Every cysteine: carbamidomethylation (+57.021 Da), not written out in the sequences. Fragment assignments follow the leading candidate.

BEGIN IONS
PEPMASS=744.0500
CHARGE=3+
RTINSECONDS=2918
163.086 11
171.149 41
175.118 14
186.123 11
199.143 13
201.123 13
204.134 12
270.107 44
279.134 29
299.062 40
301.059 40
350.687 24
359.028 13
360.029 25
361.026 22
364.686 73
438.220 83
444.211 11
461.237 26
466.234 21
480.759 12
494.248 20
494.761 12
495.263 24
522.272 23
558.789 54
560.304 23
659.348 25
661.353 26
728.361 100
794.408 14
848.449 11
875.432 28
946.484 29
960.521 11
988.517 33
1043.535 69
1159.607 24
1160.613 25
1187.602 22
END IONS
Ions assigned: {"y2 +GK": 204.13, "y4 +QE": 461.24, "y5 +V": 560.30, "y6 +T": 661.35, "y9 +GDL": 946.48, "y10 +P": 1043.54, "y10²⁺": 522.27, "b3 +[Carbamyl]-FFR": 494.25, "b5 +PH": 728.36, "b5²⁺": 364.69, "b6 +F": 875.43, "b6²⁺": 438.22, "b7 +L": 988.52, "b7²⁺": 494.76, "b8²⁺ +Q": 558.79, "b9 +A": 1187.60, "y2-H2O": 186.12, "y4-NH3": 444.21, "a1": 163.09, "a7": 960.52, "internal TV": 201.12, "internal PGD": 270.11}
Interpretation: [Carbamyl]-FFRPHFLQAPGDLTVQEGK
Estimated probability: 0.99
Could also be: none in contention
Modified residues: carbamylation on the N-terminus
Elemental formula: C103H152N28O28
Mass error: -2.2 ppm
Cleavages seen: 11 of 18
Source protein: Palladin (PALLD, Q8WX93)
Residues: 1132-1150
Taxon: Homo sapiens
Neutral mass: 2229.128 Da
Residues whose order the peaks leave open: F1-R3, P4-H5, G11-L13, Q16-E17, G18-K19

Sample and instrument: Taxon: Homo sapiens. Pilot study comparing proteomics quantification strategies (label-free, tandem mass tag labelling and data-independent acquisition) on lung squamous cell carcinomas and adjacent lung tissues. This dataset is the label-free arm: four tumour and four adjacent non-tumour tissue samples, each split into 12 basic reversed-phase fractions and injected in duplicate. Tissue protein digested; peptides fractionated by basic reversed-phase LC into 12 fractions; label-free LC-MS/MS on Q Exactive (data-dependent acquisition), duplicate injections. Sample details: material: lung tissue; clinical group: lung squamous cell carcinoma tumor; method: label-free LC-MS/MS, Q Exactive, basic reversed-phase fractionation; fraction: bRPLC fraction 04. Peptides were produced with trypsin as the protease. Fragmentation mode: HCD.